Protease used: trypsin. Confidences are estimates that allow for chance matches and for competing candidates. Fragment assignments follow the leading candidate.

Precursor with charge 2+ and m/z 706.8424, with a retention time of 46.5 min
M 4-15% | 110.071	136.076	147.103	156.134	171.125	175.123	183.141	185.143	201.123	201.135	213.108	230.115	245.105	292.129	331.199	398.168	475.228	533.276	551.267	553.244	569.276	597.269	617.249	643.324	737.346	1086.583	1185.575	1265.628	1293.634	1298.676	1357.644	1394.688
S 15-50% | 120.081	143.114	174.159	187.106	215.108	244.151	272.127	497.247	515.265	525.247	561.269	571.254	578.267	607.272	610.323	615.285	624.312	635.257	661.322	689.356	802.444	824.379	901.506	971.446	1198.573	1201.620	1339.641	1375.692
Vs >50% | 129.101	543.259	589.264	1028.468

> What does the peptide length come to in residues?
A total of 14 residues.

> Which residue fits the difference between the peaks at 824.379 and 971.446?
The peaks are 147.067 apart, matching phenylalanine (F) with residue mass 147.068.

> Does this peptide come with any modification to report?
No reportable modification.

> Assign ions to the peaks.
imm F = 120.08 | y(1)-H2O = 129.10 | a(2) = 187.11 | b(3) = 272.13 | int(GFS) = 292.13 | y(3) = 331.20 | y(7) = 737.35 | y(8) = 824.38 | y(9) = 971.45 | y(10) = 1028.47 | y(12) = 1198.57

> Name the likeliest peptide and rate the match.
DVGIGFSFSGDSPK
How sure: strong, 90%

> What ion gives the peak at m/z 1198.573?
m/z 1198.573 is due to y(12), that is, the last 12 residues (GIGFSFSGDSPK), charge 1+.

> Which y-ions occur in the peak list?
y3, y7, y8, y9, y10 and y12.

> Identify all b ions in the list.
b3.